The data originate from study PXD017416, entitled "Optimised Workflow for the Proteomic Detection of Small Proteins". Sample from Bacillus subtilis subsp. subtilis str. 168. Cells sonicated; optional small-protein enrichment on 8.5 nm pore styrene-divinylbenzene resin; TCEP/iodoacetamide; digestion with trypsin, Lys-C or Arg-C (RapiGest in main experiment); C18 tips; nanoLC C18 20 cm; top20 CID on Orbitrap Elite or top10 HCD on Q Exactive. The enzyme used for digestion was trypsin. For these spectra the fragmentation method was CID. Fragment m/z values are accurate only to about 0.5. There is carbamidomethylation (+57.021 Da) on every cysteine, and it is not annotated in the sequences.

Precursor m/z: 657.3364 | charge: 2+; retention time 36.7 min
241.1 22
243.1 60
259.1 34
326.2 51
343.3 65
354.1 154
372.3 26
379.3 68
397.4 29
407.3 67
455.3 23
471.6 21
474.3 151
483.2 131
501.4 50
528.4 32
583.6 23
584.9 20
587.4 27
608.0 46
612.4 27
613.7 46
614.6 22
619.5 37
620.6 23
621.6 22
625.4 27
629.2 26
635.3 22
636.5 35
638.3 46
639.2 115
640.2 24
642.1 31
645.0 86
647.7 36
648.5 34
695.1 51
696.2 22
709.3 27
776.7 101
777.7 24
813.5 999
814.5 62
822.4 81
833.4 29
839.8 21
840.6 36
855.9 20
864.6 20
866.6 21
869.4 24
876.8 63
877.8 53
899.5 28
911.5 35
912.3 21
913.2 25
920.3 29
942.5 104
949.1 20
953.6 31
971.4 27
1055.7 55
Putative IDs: {"EEIEPEIMPVK": "high"}
Formula: C58H96N12O20S | Error: -0.2 ppm | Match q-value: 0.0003 | Taxon: Bacillus subtilis | Measured neutral mass: 1312.658 Da
Annotated peaks: 241.1 -> b2-H2O, 259.1 -> b2, 343.3 -> y3, 354.1 -> b3-H2O, 372.3 -> b3, 407.3 -> y7^2+, 474.3 -> y4, 483.2 -> b4-H2O, 501.4 -> b4, 528.4 -> y9^2+, 587.4 -> y5, 709.3 -> b6-H2O, 813.5 -> y7, 814.5 -> y7 isotope, 822.4 -> b7-H2O, 942.5 -> y8